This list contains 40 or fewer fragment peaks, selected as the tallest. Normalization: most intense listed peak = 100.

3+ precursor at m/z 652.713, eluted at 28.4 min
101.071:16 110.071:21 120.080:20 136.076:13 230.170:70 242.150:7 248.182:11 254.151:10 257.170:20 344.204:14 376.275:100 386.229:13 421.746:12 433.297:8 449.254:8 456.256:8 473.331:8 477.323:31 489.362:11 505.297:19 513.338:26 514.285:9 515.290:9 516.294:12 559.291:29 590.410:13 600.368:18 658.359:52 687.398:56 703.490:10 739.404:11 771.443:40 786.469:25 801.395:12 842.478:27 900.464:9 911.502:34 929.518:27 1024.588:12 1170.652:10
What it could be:
#1 [TMT6plex]-VDDVLASLQVSSHK[TMT6plex] (99%)
Modified residues: a TMT 6/10/11-plex tag on the N-terminus and a TMT 6/10/11-plex tag on K14; Calculated mass: 1955.1093 Da; Matched intensity: 73%; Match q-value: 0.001
Matched peaks: {"101.071": "imm Q", "110.071": "imm H", "230.170": "whole tag", "242.150": "internal LQ", "257.170": "y2 2+", "344.204": "y4 2+", "376.275": "y1", "449.254": "y6-NH3 2+", "505.297": "y7-H2O 2+", "513.338": "y2", "559.291": "b3", "600.368": "y3", "658.359": "b4", "687.398": "y4", "771.443": "b5", "786.469": "y5", "842.478": "b6", "911.502": "b7-H2O", "929.518": "b7", "1024.588": "b8-H2O", "1170.652": "b9"}

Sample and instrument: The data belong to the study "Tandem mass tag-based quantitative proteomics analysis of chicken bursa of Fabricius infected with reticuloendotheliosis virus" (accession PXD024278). Derived from Gallus gallus. Sample conditions: strain: specific-pathogen-free chicken; material: bursa of Fabricius; fraction: 8. The proteins underwent trypsin digestion. Spectra from Q Exactive Plus, fragmentation method HCD.